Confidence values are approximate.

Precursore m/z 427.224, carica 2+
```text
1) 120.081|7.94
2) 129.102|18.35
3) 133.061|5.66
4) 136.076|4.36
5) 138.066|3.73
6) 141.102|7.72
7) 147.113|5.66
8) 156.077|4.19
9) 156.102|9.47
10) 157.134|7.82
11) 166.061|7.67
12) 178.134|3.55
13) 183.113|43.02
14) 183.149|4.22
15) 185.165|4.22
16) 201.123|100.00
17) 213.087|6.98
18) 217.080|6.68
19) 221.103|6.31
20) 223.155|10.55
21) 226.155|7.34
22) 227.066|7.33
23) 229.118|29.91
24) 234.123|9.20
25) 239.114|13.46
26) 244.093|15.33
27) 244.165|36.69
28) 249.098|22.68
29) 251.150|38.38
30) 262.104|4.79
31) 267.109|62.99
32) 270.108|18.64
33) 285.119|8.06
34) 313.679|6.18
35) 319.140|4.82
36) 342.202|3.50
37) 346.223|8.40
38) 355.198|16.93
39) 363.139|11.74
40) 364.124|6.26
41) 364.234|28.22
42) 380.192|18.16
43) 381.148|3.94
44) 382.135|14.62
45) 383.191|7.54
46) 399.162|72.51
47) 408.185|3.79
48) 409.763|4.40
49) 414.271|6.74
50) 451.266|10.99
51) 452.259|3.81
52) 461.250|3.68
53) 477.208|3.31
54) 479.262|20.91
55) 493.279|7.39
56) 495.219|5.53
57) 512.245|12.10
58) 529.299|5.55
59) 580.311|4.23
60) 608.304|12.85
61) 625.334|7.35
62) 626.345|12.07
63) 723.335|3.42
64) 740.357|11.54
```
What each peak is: y_1 133.06, y_2 262.10, y_3 399.16, y_4 512.25, y_5 625.33, y_6 740.36, b_2 229.12, b_3 342.20, y_2-H2O 244.09, y_3-H2O 381.15, y_3-NH3 382.14, y_4-NH3 495.22, y_5-NH3 608.30, y_6-NH3 723.34, a_2 201.12, internal LLH 364.23, internal LHE 380.19, internal DLLH 479.26, internal LLHE 493.28
Assignment: LDLLHEN
How sure: high
Calculated monoisotopic mass: 852.4341 Da
Intensity explained: 43%
Backbone bonds with an ion: 6 of 6
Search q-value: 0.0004
Protein match: 60S ribosomal protein (AA0117_g3753, A0A177DWF9)
Precursor neutral mass: 852.433 Da

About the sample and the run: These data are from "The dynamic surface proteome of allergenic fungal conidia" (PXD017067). Conditions of this sample: organism: Alternaria alternata; material: resting conidia. For digestion, trypsin was used. Analysis was carried out on Q Exactive.